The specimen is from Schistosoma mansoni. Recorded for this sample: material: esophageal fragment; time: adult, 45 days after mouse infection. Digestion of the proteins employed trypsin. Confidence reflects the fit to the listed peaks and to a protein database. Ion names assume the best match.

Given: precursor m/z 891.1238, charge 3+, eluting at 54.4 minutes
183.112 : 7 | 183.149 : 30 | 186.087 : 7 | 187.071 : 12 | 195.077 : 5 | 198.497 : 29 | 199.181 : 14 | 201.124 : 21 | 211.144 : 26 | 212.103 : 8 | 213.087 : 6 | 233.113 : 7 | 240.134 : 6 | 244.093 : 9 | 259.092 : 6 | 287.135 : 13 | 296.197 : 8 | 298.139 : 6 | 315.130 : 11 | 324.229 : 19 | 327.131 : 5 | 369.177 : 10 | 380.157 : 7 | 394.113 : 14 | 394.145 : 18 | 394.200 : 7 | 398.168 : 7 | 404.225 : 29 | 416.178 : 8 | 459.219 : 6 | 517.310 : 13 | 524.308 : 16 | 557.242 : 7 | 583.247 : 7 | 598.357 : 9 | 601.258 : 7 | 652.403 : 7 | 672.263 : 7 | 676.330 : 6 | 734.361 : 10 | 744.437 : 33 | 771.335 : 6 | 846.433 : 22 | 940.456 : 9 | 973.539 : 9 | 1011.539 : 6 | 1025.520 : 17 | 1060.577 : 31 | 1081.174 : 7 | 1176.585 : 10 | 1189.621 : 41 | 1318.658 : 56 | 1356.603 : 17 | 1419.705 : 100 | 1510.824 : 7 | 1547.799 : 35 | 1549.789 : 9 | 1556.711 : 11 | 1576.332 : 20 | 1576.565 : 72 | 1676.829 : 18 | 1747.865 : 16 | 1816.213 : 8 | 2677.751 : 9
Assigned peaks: 183.112 internal LS-H2O; 183.149 internal PI-CO; 186.087 internal GQ; 187.071 b2; 201.124 internal LS; 211.144 internal PI; 244.093 internal DQ; 259.092 internal EE; 287.135 a3; 315.130 b3; 324.229 internal PII; 398.168 b4-H2O; 404.225 y4; 416.178 b4; 517.310 y5; 524.308 internal PIIAE; 583.247 b6-H2O; 601.258 b6; 652.403 internal PIIAEK; 744.437 y7; 973.539 y9; 1060.577 y10; 1189.621 y11; 1318.658 y12; 1419.705 y13; 1547.799 y14; 1676.829 y15; 1747.865 y16
Likeliest peptide: ADQTGQPIIAEKTEESTQNLLSAAR, 0.99
Chemical formula: C111H187N33O43; Calculated mass: 2670.3461 Da; Mass error: +1.3 ppm; Intensity explained: 58%; Bond coverage: 15 of 24; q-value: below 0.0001; Observed mass: 2670.350 Da
Probable co-eluting peptide: LISLSEQQLVDC(+57.02)SYK [z=2] - 557.242 y4; 672.263 y5; 771.335 y6; 1356.603 y11